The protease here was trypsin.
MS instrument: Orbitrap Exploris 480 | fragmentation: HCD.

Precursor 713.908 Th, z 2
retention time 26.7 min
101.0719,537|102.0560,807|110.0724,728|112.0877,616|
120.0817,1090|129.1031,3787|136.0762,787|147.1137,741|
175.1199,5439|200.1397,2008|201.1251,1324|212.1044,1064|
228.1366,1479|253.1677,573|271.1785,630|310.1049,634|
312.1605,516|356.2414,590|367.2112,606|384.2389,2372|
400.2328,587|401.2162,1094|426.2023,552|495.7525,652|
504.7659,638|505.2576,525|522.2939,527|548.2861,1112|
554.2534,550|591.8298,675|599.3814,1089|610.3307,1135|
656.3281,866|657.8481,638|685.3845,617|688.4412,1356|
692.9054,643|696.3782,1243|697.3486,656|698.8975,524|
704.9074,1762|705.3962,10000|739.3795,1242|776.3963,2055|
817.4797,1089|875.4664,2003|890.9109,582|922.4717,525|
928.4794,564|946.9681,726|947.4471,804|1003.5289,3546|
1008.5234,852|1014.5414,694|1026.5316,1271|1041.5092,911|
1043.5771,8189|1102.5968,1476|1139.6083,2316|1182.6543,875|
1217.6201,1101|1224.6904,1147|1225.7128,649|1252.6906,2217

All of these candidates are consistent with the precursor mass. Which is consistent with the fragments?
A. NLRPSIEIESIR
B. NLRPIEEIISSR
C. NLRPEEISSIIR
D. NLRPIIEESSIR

Answer: C
Matched fragment ions of the b and y series: 7 for A, 6 for B, 12 for C and 7 for D.

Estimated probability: 99%
Identified fragments:
mz,ion
175.1199,y1
688.4412,y6
817.4797,y7
1043.5771,y9
522.2939,y9++
228.1366,b2
384.2389,b3
610.3307,b5
739.3795,b6
1026.5316,b9
1139.6083,b10
1252.6906,b11
271.1785,y2-NH3
400.2328,y7-H2O++
1182.6543,y10-NH3
591.8298,y10-NH3++
367.2112,b3-NH3
922.4717,b8-NH3
1008.5234,b9-H2O
504.7659,b9-H2O++
505.2576,b9-NH3++
200.1397,a2
356.2414,a3
704.9074,p-H2O++
705.3962,p-NH3++
201.1251,internal-IS
102.0560,imm(E)
112.0877,imm(R-NH3)